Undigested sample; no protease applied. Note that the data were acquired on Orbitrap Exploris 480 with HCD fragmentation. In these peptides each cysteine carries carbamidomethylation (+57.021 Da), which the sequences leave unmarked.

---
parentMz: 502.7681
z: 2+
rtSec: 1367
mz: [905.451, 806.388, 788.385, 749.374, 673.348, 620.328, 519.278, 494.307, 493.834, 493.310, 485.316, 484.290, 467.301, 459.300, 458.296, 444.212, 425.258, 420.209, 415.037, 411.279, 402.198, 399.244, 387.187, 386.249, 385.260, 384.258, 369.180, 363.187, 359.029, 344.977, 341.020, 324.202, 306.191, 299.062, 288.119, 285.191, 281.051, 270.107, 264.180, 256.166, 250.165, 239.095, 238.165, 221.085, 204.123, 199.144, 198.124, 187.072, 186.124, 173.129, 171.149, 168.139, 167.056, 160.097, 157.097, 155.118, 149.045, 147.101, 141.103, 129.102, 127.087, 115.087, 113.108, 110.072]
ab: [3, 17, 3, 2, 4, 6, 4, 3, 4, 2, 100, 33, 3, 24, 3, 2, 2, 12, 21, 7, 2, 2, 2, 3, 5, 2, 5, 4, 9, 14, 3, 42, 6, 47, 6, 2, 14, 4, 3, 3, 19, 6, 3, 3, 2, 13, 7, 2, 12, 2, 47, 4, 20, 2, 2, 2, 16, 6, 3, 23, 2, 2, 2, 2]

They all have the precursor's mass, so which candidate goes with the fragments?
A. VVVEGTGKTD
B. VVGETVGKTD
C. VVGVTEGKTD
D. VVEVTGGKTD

B = VVGETVGKTD. Compare the matched b and y ions: 5 for A, 9 for B, 7 for C and 5 for D.

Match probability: 99%
Interpreted peaks: 363.187 = y3, 420.209 = y4, 519.278 = y5, 620.328 = y6, 749.374 = y7, 806.388 = y8, 905.451 = y9, 199.144 = b2, 256.166 = b3, 402.198 = y4-H2O, 788.385 = y8-H2O, 171.149 = a2